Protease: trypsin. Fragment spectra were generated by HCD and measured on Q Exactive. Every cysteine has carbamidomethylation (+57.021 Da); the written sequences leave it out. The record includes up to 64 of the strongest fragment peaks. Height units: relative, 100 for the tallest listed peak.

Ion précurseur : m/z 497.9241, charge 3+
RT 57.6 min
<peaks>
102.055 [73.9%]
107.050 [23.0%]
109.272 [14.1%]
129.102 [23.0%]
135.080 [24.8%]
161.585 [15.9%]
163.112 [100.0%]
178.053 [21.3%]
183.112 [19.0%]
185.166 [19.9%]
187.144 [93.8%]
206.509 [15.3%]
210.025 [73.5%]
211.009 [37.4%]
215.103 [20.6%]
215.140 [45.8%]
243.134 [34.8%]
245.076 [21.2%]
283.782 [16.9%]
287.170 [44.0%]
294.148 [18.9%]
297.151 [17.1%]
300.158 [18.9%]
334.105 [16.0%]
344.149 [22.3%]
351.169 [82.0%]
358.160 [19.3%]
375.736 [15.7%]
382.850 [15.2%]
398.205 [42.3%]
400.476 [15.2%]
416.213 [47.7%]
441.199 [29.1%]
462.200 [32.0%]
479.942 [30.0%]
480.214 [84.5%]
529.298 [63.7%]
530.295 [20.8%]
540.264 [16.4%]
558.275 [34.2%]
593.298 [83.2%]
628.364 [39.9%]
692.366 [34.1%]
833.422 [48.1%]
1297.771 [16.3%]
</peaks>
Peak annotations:
  294.148 y2 +M(ox)K
  351.169 y3 +G
  480.214 y4 +E
  593.298 y5 +I
  297.151 y5^2
  692.366 y6 +V
  215.140 b2 +TL
  558.275 b5 +VDE
  129.102 y1-H2O
  287.170 y3-CH4SO
  416.213 y4-CH4SO
  462.200 y4-H2O
  529.298 y5-CH4SO
  628.364 y6-CH4SO
  540.264 b5-H2O
  187.144 a2
  300.158 internal-IEG
  334.105 internal-EGM(ox)
  358.160 internal-DEL
  102.055 imm E
First choice: TLVDELEVIEGM(ox)K (99%)
Modified residues: oxidation on M12 | Precursor error: -2.2 ppm | Bonds covered: 7 of 12 | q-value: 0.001 | Precursor neutral mass: 1490.750 Da